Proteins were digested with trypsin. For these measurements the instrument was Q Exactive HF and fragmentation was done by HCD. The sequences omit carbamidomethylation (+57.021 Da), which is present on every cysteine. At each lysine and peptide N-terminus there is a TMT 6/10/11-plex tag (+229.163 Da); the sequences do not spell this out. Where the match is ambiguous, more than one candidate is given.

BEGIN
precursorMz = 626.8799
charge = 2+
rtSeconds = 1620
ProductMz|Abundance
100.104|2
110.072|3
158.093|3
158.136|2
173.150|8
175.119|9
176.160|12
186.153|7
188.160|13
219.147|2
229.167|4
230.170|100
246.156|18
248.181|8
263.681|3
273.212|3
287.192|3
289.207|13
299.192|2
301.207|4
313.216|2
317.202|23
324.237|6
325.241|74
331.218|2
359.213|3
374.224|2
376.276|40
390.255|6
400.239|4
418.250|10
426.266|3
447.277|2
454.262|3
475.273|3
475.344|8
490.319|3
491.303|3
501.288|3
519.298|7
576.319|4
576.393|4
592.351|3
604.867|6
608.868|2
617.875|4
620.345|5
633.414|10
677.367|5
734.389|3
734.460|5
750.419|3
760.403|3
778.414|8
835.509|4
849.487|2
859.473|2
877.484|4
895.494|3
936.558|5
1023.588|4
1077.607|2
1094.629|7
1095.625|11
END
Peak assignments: y1+ +K 376.28, y2+ +V 475.34, y3+ +T 576.39, y4+ +G 633.41, y5+ +T 734.46, y6+ +T 835.51, y7+ +T 936.56, b1+ +S 317.20, b2+ +T 418.25, b3+ +T 519.30, b4+ +T 620.35, b5+ +G 677.37, b6+ +T 778.41, b7+ +V 877.48, b2-H2O+ 400.24, b3-H2O+ 501.29, b6-H2O+ 760.40, b7-H2O+ 859.47, a1+ 289.21, a2+ 390.26, a3+ 491.30, a4+ 592.35, a6+ 750.42, a7+ 849.49, precursor-H2O++ 617.88, tag ion 230.17
Putative peptide: STTTGTVK
Confidence: secure
Also possible: none in contention
Formula: C48[13C]8H99N11[15N]2O18
Theoretical neutral mass: 1251.7440 Da
Error: +1.0 ppm
Intensity explained: 53%
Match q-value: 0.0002
Order not shown by the fragments: none